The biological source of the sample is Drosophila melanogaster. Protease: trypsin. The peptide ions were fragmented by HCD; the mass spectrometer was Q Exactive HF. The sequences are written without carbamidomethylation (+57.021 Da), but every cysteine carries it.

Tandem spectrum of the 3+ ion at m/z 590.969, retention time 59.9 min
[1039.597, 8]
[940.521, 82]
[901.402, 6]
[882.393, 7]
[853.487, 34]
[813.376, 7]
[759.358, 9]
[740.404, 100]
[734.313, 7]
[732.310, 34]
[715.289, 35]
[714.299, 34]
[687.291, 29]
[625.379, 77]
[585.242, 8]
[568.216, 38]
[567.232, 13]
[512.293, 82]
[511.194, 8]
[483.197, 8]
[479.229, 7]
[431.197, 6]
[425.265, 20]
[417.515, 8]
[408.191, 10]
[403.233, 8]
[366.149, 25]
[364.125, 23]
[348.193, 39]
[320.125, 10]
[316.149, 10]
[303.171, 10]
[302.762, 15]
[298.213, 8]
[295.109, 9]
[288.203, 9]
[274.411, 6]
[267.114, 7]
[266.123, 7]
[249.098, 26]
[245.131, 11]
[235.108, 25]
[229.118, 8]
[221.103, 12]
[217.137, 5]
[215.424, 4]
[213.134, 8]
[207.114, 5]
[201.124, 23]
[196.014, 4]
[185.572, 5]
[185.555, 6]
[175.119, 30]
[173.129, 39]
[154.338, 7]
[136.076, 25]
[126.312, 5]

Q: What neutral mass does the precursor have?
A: Computed: 1769.885 Da. Method: (m/z − 1.00728) × 3.

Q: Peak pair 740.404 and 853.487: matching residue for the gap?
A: Subtraction gives 113.083, which matches the residue mass of leucine or isoleucine (L/I) (113.084).

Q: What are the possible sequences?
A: QHDFGFVSLDISHIR (confidence 99%)

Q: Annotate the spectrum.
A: y6 at 740.404 | y8 at 940.521 | y4 at 512.293 | y5 at 625.379 | SL-CO internal at 173.129 | b5-NH3 at 568.216 | b6-NH3 at 715.289 | y7 at 853.487 | b6-H2O at 714.299 | b6 at 732.310 | y1 at 175.119 | b2-NH3 at 249.098 | SL internal at 201.124 | b3-NH3 at 364.125 | y3 at 425.265 | b5-H2O at 567.232 | SLD internal at 316.149 | DFG internal at 320.125 | y2 at 288.203 | y3²⁺ at 213.134 | LD internal at 229.118 | y9 at 1039.597 | b5 at 585.242 | b4-NH3 at 511.194 | b2 at 266.123 | b7-H2O at 813.376

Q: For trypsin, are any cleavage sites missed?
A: The peptide contains none.

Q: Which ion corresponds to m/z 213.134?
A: m/z 213.134 is identified as y3²⁺, representing the last 3 residues (HIR), charge 2+.

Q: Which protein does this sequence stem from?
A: Titin (sls, Q9I7U4), residues 2408 to 2422.

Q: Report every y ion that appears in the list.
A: y1, y2, y3, y4, y5, y6, y7, y8 and y9.